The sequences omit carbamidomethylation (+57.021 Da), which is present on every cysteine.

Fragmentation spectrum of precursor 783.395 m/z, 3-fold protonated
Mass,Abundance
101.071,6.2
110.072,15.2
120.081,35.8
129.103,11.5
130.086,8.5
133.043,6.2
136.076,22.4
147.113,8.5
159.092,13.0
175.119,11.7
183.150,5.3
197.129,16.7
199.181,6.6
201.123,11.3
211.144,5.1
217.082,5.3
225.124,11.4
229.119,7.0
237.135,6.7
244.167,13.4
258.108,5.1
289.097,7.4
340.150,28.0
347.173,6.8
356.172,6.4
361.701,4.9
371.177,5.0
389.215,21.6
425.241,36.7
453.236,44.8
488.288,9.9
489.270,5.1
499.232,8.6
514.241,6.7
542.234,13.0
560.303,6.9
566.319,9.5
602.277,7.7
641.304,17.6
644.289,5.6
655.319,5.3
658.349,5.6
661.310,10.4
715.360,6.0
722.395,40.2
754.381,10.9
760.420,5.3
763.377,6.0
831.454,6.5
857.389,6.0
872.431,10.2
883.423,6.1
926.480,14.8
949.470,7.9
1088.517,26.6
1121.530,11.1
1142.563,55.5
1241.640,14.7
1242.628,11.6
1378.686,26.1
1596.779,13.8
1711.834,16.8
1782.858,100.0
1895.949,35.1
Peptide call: (-17.03)-QIDLIADAFHVSEGFPHVGGQK, probability 99%
Mods: cyclisation to pyroglutamate on the N-terminus; Molecular formula: C107H158N28O32; Monoisotopic mass: 2347.1597 Da; Explained intensity: 69%; Backbone bonds with an ion: 15 of 21; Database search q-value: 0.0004; Protein match: Chaperone protein DNAJ, putative (Tb10.70.5440, Q38C15); Residues: 341-362; Precursor neutral mass: 2347.163 Da; Order not shown by the fragments: Q1-I2, S12-E13, G14-F15, P16-H17, G19-Q21
Fragment ions: {"Q immonium": 101.071, "H immonium": 110.072, "F immonium": 120.081, "y1-H2O": 129.103, "y1-NH3": 130.086, "y1": 147.113, "a2": 197.129, "internal ID-CO": 201.123, "internal SE": 217.082, "b2": 225.124, "internal ID": 229.119, "internal HV": 237.135, "internal ADA": 258.108, "b3": 340.150, "internal AFH": 356.172, "y7++": 361.701, "y4": 389.215, "a4": 425.241, "b4": 453.236, "y5": 488.288, "b5": 566.319, "y7": 722.395, "y14-H2O++": 754.381, "y14++": 763.377, "y17-NH3++": 883.423, "y9": 926.480, "y11": 1142.563, "y12": 1241.640, "y13": 1378.686, "y15": 1596.779, "y16": 1711.834, "y17": 1782.858, "y18": 1895.949}

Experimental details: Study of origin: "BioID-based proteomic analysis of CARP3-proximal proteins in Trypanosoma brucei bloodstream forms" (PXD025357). Derived from Trypanosoma brucei. Recorded for this sample: material: cells; time: bloodstream form. Peptides were generated by digestion with trypsin. Acquisition instrument: Q Exactive. Note that fragments of known charge are reported as if singly charged.